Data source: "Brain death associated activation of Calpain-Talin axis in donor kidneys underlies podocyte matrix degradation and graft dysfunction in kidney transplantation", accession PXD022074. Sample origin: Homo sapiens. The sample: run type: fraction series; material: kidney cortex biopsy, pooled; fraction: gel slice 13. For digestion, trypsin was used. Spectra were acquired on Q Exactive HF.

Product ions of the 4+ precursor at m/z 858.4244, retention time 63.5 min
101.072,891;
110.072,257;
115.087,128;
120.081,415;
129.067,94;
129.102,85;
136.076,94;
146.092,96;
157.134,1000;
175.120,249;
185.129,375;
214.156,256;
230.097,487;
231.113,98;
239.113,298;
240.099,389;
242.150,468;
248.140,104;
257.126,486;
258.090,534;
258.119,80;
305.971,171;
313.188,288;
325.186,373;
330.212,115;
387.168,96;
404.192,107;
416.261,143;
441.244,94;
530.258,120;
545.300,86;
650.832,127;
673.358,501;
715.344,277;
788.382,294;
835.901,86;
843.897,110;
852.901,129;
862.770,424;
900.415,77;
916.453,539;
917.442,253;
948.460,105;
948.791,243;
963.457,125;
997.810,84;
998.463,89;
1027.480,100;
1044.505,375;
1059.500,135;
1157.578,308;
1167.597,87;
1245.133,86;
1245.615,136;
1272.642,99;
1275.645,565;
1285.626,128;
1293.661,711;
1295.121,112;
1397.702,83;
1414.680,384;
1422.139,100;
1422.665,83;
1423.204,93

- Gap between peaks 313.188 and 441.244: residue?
  The gap amounts to 128.056; the matching residue is glutamine (Q) at residue mass 128.059.

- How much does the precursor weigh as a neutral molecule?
  M = (m/z − 1.00728) × 4 = 3429.668 Da.

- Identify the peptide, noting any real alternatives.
  - ALQQFPC(+57.02)PPSHWLFGHIQELQQDQELQR, 0.99

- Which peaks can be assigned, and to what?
  101.072: immonium Q, 110.072: immonium H, 120.081: immonium F, 157.134: a2, 175.120: y1, 185.129: b2, 214.156: internal LQ-28, 230.097: internal PC(+57.02)-28, 242.150: internal LQ, 257.126: internal QQ, 258.090: internal PC(+57.02), 313.188: b3, 404.192: internal QQF, 416.261: y3, 441.244: b4, 545.300: y4, 673.358: y5, 788.382: y6, 862.770: y21(3+), 916.453: y7, 948.460: y23(3+), 948.791: y23(3+) iso1, 1027.480: y8-17, 1044.505: y8, 1157.578: y9, 1245.133: y20(2+), 1293.661: y21(2+), 1414.680: y11

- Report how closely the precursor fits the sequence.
  The calculated value is m/z 858.4242, and the resulting error is +0.2 ppm.

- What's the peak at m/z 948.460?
  m/z 948.460, ion y23(3+), the last 23 residues (PCPPSHWLFGHIQELQQDQELQR), charge 3+.

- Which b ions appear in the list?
  b2, b3 and b4.

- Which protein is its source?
  Cytochrome P450 4A11 (CYP4A11, Q02928), residues 47 to 74.